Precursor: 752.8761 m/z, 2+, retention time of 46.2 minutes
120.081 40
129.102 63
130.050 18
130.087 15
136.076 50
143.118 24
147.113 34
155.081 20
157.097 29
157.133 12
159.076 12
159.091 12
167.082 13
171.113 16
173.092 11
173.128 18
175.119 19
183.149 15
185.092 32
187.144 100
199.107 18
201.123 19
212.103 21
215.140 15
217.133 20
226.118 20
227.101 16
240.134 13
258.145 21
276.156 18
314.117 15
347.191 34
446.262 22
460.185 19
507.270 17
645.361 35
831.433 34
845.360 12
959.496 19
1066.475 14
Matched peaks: 147.113 = y1 | 276.156 = y2 | 347.191 = y3 | 446.262 = y4 | 645.361 = y6 | 831.433 = y7 | 959.496 = y8 | 201.123 = b2 | 129.102 = y1-H2O | 130.087 = y1-NH3 | 258.145 = y2-H2O | 173.128 = a2 | 159.091 = immonium W
Potential peptides:
1) SIPTM[Oxidation]QWAQVAEK | 99%
Mods: oxidation on M5 | Mass error: -1.0 ppm | Bond coverage: 8 of 12 | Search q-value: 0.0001 | Termini: one end was not made by the enzyme | Residues whose order the peaks leave open: S1-I2, P3-M5, A8-Q9

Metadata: Sample conditions: material: conidial surface peptides (trypsin shaving); medium: potato dextrose agar. Proteolysis: trypsin. The mass spectrometer used for acquisition was Q Exactive HF.